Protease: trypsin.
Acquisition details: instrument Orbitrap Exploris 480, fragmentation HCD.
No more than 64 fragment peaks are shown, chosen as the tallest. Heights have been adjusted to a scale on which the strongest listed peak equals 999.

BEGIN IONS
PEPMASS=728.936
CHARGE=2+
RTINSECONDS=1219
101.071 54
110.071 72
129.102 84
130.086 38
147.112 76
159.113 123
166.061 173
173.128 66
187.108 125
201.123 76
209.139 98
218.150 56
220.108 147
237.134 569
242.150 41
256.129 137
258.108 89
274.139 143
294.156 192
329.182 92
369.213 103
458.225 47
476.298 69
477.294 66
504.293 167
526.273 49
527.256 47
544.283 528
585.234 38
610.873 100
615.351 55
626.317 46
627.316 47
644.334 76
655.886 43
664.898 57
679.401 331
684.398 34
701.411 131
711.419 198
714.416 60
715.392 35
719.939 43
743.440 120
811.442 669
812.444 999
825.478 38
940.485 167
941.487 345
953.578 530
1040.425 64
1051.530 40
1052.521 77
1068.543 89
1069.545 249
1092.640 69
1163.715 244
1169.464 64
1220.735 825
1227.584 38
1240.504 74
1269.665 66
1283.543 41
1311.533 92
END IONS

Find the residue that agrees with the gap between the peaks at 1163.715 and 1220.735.
Gap: 57.020 | Match: glycine (G) | Residue mass: 57.021

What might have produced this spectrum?
1. VHGPIPLPTRIEK (confidence 0.99)

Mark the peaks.
- 110.071: H immonium
- 129.102: y1-H2O
- 130.086: y1-NH3
- 147.112: y1
- 209.139: a2
- 237.134: b2
- 294.156: b3
- 476.298: a5
- 477.294: y8++
- 504.293: b5
- 610.873: y11++
- 655.886: b12++
- 679.401: y12++
- 743.440: y6
- 953.578: y8
- 1163.715: y10
- 1220.735: y11
Another precursor seems to contribute: SVSLQEPAVPQSGR (2+), giving b2 187.108, b3 274.139, y5 544.283, y8 811.442, y9 940.485, y10 1068.543